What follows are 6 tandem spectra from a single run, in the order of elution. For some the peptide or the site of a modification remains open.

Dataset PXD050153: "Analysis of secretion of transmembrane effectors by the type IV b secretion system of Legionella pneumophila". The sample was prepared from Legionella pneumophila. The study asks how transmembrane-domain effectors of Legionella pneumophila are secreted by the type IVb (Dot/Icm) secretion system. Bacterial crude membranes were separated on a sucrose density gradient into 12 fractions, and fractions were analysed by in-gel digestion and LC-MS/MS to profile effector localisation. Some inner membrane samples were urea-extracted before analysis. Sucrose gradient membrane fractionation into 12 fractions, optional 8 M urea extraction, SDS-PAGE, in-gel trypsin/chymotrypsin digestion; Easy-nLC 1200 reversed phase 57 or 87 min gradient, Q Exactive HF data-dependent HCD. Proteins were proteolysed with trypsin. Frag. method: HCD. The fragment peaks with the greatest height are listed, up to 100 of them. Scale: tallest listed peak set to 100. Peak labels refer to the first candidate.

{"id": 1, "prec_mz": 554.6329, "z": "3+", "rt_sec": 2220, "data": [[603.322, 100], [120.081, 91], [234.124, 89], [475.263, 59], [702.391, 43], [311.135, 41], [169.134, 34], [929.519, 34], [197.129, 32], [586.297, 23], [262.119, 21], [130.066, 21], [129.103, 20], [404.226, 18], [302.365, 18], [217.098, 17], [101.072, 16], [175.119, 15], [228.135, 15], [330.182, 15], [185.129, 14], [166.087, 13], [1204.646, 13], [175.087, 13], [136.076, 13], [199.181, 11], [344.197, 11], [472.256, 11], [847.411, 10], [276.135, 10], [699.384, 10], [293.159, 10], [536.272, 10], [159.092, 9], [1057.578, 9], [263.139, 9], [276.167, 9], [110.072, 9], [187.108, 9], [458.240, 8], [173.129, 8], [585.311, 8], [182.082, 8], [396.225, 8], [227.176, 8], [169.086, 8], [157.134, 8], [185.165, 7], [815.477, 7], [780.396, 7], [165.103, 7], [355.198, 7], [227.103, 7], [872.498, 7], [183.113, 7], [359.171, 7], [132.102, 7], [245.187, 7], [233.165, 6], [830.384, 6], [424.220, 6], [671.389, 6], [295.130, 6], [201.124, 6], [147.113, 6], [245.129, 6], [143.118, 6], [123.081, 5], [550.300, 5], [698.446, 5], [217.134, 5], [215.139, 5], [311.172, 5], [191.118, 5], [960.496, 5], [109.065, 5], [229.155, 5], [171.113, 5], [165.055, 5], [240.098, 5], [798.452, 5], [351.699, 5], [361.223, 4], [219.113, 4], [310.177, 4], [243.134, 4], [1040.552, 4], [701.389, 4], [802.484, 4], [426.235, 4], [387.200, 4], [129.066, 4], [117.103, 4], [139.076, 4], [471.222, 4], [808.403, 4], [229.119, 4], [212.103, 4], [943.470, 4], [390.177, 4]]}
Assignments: 175.12 = y1+ +R | 276.17 = y2+ +T | 404.23 = y3+ +Q | 475.26 = y4+ +A | 603.32 = y5+ +Q | 702.39 = y6+ +V | 351.70 = y6++ | 815.48 = y7+ +L | 872.50 = y8+ +G | 929.52 = y9+ +G | 1057.58 = y10+ +Q | 1204.65 = y11+ +F | 262.12 = b2+ +NF | 359.17 = b3+ +P | 458.24 = b4+ +V | 847.41 = b8+ | 960.50 = b9+ +L | 387.20 = y3-NH3+ | 585.31 = y5-H2O+ | 586.30 = y5-NH3+ | 293.16 = y5-H2O++ | 798.45 = y7-NH3+ | 1040.55 = y10-NH3+ | 830.38 = b8-NH3+ | 943.47 = b9-NH3+ | 234.12 = a2+ | 143.12 = internal GL-CO | 169.13 = internal PV-CO | 171.11 = internal GL | 197.13 = internal PV | 217.13 = internal FP-CO | 228.14 = internal VQ | 245.13 = internal FP | 276.14 = internal FQ | 344.20 = internal FPV | 390.18 = internal FQGG | 472.26 = internal PVFQ | 101.07 = Q immonium | 120.08 = F immonium
Candidates:
- NFPVFQGGLVQAQTR (99%)

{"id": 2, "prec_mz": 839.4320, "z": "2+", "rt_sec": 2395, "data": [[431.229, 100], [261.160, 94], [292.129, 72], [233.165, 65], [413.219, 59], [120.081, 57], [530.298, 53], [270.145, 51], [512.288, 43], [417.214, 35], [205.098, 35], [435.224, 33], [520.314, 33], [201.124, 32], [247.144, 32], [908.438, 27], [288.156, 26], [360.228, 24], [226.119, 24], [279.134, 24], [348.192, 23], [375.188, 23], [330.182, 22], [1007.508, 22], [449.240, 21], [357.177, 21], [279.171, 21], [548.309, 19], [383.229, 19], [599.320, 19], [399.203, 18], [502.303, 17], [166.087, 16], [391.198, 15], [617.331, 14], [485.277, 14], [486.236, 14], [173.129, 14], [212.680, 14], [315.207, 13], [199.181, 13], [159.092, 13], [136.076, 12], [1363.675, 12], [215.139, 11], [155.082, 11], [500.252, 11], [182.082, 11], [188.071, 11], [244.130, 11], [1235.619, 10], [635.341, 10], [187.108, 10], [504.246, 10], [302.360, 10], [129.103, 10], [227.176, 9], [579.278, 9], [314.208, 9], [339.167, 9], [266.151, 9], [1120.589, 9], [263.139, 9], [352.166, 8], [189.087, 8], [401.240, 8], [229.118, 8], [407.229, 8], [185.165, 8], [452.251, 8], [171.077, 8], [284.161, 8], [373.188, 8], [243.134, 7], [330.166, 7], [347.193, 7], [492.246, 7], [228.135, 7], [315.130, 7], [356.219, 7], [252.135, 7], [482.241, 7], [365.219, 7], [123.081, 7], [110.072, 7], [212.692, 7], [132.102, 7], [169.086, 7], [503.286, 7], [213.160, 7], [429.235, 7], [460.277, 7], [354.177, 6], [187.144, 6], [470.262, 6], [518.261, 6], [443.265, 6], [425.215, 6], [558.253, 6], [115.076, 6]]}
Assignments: none
Candidates: no peptide assigned

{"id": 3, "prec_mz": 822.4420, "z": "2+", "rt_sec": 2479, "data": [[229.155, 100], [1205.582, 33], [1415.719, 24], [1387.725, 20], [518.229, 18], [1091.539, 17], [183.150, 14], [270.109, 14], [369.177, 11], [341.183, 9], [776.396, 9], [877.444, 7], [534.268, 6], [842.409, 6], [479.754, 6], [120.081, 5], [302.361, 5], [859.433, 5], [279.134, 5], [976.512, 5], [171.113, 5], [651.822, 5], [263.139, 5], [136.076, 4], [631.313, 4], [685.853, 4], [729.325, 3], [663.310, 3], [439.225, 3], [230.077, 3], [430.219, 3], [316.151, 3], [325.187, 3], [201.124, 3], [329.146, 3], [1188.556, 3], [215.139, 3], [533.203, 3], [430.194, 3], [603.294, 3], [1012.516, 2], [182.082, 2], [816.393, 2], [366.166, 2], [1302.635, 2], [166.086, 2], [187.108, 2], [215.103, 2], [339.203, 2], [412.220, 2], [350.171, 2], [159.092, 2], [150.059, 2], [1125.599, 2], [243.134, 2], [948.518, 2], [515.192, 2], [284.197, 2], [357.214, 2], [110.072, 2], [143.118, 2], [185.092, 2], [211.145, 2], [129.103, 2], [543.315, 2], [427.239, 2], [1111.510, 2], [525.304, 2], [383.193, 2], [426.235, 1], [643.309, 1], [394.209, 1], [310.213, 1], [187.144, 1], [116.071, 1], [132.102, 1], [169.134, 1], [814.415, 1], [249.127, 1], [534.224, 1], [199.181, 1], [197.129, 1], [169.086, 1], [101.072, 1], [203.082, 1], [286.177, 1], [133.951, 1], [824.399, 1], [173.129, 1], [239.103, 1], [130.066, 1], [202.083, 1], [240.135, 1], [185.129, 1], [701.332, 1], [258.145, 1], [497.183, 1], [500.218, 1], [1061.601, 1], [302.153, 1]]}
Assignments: 132.10 = y1+ +L | 229.16 = y2+ +P | 534.27 = b4+ | 663.31 = b5+ +E | 776.40 = b6+ +I | 877.44 = b7+ +T | 439.23 = b7++ | 976.51 = b8+ +V | 1091.54 = b9+ +D | 1205.58 = b10+ +N | 603.29 = b10++ | 1302.64 = b11+ +P | 651.82 = b11++ | 1415.72 = b12+ +I | 211.15 = y2-H2O+ | 859.43 = b7-H2O+ | 430.22 = b7-H2O++ | 479.75 = b8-H2O++ | 1188.56 = b10-NH3+ | 643.31 = b11-NH3++ | 948.52 = a8+ | 1387.73 = a12+ | 173.13 = internal TV-CO | 187.11 = internal VD-CO | 187.14 = internal IT-CO | 197.13 = internal IT-H2O | 201.12 = internal TV | 202.08 = internal DN-CO | 215.10 = internal VD | 215.14 = internal IT | 230.08 = internal DN | 243.13 = internal EI | 263.14 = internal VY | 316.15 = internal TVD | 325.19 = internal NPI | 329.15 = internal VDN | 430.19 = internal TVDN | 136.08 = Y immonium
Candidates:
- RVYDEITVDNPIPL (99%)

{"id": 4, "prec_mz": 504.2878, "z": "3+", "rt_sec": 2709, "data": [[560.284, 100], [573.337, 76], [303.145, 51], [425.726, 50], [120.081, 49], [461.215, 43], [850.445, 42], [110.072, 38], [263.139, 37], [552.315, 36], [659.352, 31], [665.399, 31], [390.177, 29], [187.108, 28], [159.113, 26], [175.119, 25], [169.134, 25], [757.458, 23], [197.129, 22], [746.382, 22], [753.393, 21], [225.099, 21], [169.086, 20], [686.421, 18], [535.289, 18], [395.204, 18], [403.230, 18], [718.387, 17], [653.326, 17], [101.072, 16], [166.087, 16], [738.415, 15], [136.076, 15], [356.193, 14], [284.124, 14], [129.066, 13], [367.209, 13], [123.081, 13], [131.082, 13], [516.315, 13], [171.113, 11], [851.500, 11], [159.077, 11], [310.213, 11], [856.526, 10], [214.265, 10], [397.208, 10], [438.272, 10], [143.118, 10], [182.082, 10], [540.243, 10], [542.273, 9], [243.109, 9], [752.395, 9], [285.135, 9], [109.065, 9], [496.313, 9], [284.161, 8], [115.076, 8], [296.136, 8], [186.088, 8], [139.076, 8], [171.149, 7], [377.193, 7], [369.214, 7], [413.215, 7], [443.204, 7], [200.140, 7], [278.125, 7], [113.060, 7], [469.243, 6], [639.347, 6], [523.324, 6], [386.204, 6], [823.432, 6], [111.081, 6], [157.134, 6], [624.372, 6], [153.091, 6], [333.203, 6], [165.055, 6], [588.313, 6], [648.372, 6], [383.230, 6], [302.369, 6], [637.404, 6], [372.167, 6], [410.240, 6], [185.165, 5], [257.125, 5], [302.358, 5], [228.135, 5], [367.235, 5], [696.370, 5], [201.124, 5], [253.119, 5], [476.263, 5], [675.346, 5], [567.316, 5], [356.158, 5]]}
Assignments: 175.12 = y1+ +R | 403.23 = y3+ +LD | 516.32 = y4+ +I | 573.34 = y5+ +G | 686.42 = y6+ +L | 757.46 = y7+ +A | 856.53 = y8+ +V | 129.07 = b2+ +AG | 257.13 = b3+ +Q | 540.24 = b6+ +PDA | 653.33 = b7+ +I | 752.40 = b8+ +V | 823.43 = b9+ +A | 386.20 = y3-NH3+ | 101.07 = a2+ | 753.39 = b8+ isotope
Candidates:
- AGQPDAIVALGILDR isolated at M+2 (99%)

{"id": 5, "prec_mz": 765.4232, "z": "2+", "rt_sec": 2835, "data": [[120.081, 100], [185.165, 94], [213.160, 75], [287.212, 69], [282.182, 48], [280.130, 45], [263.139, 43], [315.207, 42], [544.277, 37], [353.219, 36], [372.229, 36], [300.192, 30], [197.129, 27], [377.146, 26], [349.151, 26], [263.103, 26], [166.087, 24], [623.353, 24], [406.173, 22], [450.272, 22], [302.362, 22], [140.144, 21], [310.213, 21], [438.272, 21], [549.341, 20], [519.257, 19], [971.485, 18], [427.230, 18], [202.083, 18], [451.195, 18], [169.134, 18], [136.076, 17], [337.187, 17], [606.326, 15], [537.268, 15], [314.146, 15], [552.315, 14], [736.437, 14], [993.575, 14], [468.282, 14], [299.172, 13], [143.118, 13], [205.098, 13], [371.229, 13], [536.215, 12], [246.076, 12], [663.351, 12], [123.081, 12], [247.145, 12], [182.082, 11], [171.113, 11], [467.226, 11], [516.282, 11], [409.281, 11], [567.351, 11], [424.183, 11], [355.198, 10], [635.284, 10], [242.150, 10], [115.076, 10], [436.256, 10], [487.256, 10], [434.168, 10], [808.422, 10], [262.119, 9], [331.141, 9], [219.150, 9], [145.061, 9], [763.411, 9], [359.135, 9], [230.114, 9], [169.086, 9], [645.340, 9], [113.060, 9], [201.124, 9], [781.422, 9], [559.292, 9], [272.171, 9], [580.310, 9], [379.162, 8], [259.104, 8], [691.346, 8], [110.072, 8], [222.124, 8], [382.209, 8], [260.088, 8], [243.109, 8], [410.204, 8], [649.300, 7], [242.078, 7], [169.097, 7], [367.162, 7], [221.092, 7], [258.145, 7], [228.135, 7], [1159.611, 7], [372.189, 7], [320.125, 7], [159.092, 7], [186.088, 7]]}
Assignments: 166.09 = y1+ +F | 280.13 = y2+ +N | 367.16 = y3+ +S | 424.18 = y4+ +G | 537.27 = y5+ +L | 1159.61 = y11+ | 213.16 = b2+ +VI | 300.19 = b3+ +S | 371.23 = b4+ +A | 468.28 = b5+ +P | 567.35 = b6+ +V | 993.58 = b10+ | 262.12 = y2-H2O+ | 263.10 = y2-NH3+ | 349.15 = y3-H2O+ | 406.17 = y4-H2O+ | 519.26 = y5-H2O+ | 282.18 = b3-H2O+ | 353.22 = b4-H2O+ | 450.27 = b5-H2O+ | 549.34 = b6-H2O+ | 185.17 = a2+ | 242.15 = internal ALG | 258.15 = internal LGS | 259.10 = internal GSN | 299.17 = internal NAL | 310.21 = internal PVI | 314.15 = internal QNA | 355.20 = internal SAPV | 372.19 = internal LGSN | 427.23 = internal IQNA | 438.27 = internal PVIQ | 552.32 = internal PVIQN | 623.35 = internal PVIQNA | 120.08 = F immonium
Candidates:
- VISAPVIQNALGSNF (99%)

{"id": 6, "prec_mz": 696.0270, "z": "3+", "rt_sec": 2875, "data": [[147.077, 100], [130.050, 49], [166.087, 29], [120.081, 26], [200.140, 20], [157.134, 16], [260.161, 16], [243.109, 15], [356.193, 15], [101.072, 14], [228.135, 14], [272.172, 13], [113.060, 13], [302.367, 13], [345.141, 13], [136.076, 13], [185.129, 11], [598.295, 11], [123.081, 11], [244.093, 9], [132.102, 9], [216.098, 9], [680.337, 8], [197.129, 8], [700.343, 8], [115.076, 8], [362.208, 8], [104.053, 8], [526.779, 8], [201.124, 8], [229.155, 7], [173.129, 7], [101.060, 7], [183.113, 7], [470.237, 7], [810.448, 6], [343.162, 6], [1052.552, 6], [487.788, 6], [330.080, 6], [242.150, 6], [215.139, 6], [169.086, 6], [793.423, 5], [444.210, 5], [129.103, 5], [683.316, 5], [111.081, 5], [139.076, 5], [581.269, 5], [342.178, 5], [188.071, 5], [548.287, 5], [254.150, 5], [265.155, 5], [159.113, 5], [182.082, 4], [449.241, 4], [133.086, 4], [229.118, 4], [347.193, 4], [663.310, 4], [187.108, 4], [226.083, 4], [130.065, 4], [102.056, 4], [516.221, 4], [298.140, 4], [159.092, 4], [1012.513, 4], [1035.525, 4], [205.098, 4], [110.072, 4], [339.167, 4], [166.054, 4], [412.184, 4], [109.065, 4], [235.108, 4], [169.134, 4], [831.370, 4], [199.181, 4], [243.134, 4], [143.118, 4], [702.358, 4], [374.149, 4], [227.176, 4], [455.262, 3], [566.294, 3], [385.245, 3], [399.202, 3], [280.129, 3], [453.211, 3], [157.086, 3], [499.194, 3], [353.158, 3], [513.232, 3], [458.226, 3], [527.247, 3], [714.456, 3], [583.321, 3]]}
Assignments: 147.08 = y1+ +Q | 260.16 = y2+ +I | 347.19 = y3+ +S | 228.14 = b2+ +NL | 356.19 = b3+ +Q | 470.24 = b4+ +N | 598.30 = b5+ +Q | 810.45 = b7+ +VL | 1052.55 = b9+ +NQ | 130.05 = y1-NH3+ | 242.15 = y2-H2O+ | 243.13 = y2-NH3+ | 339.17 = b3-NH3+ | 453.21 = b4-NH3+ | 581.27 = b5-NH3+ | 680.34 = b6-NH3+ | 793.42 = b7-NH3+ | 1035.53 = b9-NH3+ | 200.14 = a2+ | 342.18 = internal NQV | 343.16 = internal NEV | 345.14 = internal TNE | 374.15 = internal NQM | 444.21 = internal TNEV | 455.26 = internal NQVL | 458.23 = internal ITNE | 101.07 = Q immonium | 102.06 = E immonium | 104.05 = M immonium
Candidates:
- NLQNQVLNQMITNEVSIQ (99%)